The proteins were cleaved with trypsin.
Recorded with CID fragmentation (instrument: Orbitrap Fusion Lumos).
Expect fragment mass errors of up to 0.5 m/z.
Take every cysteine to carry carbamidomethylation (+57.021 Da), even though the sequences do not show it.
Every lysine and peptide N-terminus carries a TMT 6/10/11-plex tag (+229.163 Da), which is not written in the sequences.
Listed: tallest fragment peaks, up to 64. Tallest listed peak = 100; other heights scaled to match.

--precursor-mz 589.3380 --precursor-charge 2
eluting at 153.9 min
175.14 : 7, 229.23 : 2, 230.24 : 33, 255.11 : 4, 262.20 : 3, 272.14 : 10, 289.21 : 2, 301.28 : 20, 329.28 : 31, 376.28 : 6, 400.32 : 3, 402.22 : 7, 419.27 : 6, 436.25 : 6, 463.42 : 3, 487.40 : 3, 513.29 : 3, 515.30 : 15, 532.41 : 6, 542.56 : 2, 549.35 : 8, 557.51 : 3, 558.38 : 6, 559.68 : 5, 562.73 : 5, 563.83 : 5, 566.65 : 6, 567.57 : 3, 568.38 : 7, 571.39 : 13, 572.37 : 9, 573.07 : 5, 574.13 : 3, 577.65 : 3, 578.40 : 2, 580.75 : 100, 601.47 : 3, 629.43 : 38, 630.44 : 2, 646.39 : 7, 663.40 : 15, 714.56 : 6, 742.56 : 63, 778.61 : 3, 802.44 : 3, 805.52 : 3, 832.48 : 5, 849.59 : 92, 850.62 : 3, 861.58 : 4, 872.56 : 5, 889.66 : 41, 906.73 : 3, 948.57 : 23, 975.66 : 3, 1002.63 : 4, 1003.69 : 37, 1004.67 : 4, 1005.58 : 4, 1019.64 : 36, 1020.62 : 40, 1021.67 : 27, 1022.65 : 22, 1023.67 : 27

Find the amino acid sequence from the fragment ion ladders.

The precursor appears at m/z 589.3380 with charge 2+; its neutral mass is 1176.661 Da.

Start at 19.018 (water plus a proton) and follow the y series from the C-terminus:
y1 175.14: +156.12 = R
y2 289.21: +114.07 = N
y3 436.25: +147.04 = F
y4 549.35: +113.10 = L/I
y5 663.40: +114.05 = N
y6 849.59: +186.19 = W
Spacing between the final y ion and MH+: 328.08 = V with the terminal +229.16

b ladder as read from the N-terminus, with a proton (1.007) as the base:
b1 329.28: +328.27 = V with the terminal +229.16
b2 515.30: +186.02 = W
b3 629.43: +114.13 = N
b4 742.56: +113.13 = L/I
b5 889.66: +147.10 = F
b6 1003.69: +114.03 = N
Going from the last b ion to the whole peptide (MH+ minus water): 155.97 = R

With a calculated mass of 1176.661 Da, VWNLFNR is the matched peptide. Telling L from I takes more than these masses.

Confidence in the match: 99%
Annotation:
prec-H2O(2+)	580.75
y6	849.59
b4	742.56
b5	889.66
b3	629.43
b6	1003.69
b1	329.28
a1	301.28
y5	663.40
b2	515.30
y2-NH3	272.14
y4	549.35
y5-NH3	646.39
y1	175.14
y3-NH3	419.27
y3	436.25
y4-NH3	532.41
b5-NH3	872.56
y6-NH3	832.48
a5	861.58
b6 isotope	1004.67
a2	487.40
a6	975.66
y6 isotope	850.62
a3	601.47
y2	289.21
b3 isotope	630.44